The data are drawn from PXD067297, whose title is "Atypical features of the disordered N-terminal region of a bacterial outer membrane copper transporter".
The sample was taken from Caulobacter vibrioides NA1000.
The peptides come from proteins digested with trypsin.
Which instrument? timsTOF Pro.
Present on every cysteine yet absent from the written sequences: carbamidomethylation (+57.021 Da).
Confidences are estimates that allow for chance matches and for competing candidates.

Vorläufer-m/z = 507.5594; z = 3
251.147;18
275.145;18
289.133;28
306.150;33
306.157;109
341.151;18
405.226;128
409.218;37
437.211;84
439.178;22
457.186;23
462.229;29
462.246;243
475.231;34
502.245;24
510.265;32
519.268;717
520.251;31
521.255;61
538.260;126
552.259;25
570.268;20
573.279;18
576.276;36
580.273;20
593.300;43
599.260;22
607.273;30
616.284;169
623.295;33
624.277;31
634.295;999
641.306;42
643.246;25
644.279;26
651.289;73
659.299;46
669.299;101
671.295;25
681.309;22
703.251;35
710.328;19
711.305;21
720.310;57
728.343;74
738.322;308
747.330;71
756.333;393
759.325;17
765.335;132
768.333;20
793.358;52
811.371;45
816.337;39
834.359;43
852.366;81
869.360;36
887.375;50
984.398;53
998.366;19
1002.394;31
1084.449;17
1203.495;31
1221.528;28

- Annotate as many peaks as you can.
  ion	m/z
y2 +MR	306.157
y3 +V	405.226
y4 +G	462.246
y5 +G	519.268
y6 +D	634.295
y7 +M	765.335
y8 +S	852.366
y10 +TM	1084.449
b4	437.211
b5 +T	538.260
b6 +M	669.299
b7 +S	756.333
b8 +M	887.375
b9 +D	1002.394
y2-NH3	289.133
y5-NH3	502.245
y6-H2O	616.284
y7-H2O	747.330
y8-H2O	834.359
y11-H2O	1203.495
b5-H2O	520.251
b6-H2O	651.289
b7-H2O	738.322
b8-H2O	869.360
a4	409.218
a5	510.265
a6	641.306
internal IH	251.147
internal HTMS	457.186

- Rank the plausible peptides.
  GEIHTMSMDGGVMR, 99%

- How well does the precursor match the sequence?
  Taking 507.5600 as the calculated m/z, the error equals -1.2 ppm.